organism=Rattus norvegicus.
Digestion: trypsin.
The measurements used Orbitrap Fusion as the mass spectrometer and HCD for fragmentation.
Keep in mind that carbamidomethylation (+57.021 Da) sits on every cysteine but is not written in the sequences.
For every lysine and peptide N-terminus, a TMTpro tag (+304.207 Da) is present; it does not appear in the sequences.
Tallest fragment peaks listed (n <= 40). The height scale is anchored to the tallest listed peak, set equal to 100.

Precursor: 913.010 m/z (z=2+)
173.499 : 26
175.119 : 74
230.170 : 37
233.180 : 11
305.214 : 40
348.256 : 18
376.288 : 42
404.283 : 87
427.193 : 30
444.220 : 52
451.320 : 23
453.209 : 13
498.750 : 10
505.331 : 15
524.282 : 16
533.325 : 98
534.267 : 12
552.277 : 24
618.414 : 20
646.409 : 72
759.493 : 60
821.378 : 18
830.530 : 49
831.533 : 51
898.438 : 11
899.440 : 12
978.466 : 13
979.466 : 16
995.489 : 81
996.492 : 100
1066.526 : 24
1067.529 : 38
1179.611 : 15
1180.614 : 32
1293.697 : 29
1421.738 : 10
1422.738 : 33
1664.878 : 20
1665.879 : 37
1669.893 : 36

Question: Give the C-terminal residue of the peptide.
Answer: It is arginine (R).

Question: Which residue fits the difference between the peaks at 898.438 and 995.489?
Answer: A difference of 97.051 is observed; it matches proline (P), residue mass 97.053.

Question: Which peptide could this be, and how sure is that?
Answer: VEILAPPNGSVPGDR
Confidence: high

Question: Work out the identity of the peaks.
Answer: y(1)+ (175.119) | intact tag (305.214) | a(1)+ (376.288) | b(1)+ (404.283) | y(4)-NH3+ (427.193) | y(4)+ (444.220) | int(PPNGS) (453.209) | a(2)+ (505.331) | b(2)+ (533.325) | int(PPNGSV) (552.277) | a(3)+ (618.414) | b(3)+ (646.409) | b(4)+ (759.493) | b(5)+ (830.530) | b(5)+ iso1 (831.533) | y(9)+ (898.438) | y(10)-NH3+ (978.466) | y(10)-NH3+ iso1 (979.466) | y(10)+ (995.489) | y(10)+ iso1 (996.492) | y(11)+ (1066.526) | y(12)+ (1179.611) | y(14)+ (1421.738)

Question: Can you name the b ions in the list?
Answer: b1, b2, b3, b4 and b5.

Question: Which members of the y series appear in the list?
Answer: y1, y4, y9, y10, y11, y12 and y14.

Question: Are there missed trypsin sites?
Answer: No.